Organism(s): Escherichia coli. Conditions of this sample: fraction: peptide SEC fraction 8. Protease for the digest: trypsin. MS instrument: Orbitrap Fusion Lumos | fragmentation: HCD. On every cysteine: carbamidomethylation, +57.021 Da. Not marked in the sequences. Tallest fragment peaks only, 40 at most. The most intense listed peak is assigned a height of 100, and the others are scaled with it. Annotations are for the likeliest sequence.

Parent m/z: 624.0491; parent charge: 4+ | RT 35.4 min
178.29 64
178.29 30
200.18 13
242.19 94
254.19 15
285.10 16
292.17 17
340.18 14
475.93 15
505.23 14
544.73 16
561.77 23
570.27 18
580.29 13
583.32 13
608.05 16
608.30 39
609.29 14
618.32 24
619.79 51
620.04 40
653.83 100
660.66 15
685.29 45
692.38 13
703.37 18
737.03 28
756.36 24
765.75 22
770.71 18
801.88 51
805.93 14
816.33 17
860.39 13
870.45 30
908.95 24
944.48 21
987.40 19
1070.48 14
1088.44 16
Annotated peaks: 570.27 [y4]; 685.29 [y5 +D]; 816.33 [y6 +M]; 987.40 [y8 +GN]; 1088.44 [y9 +T]; 544.73 [y9++]; 737.03 [y20+++]; 285.10 [b2 +M(+15.99)H]; 505.23 [b9++]; 561.77 [b10++ +I]; 618.32 [b11++ +L]; 653.83 [b12++ +A]; 703.37 [b13++ +V]; 608.05 [prec-CH4SO++++]; 619.79 [prec-NH3++++]; 608.30 [prec-CH4SO++++ isotope]; 620.04 [prec-NH3++++ isotope]
Candidates, best first:
#1 M(+15.99)HAEGRPVDILAVTGNMDEEHR | 90%
Modified residues: oxidation on M1
Molecular formula: C102H165N33O36S2
Calculated monoisotopic mass: 2492.1536 Da
Mass error: +5.5 ppm
Intensity explained: 47%
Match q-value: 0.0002
Protein's organism: Escherichia coli
Measured neutral mass: 2492.167 Da
Order taken from the database: M1-H2, A3-D9, G15-N16, E19-R22
Further peaks fit a co-eluting peptide: GKEQHVTIPAHQVNAEFFEEGK [z=4] - 580.29 [b5]; 609.29 [y5]; 756.36 [y6]; 1070.48 [y9]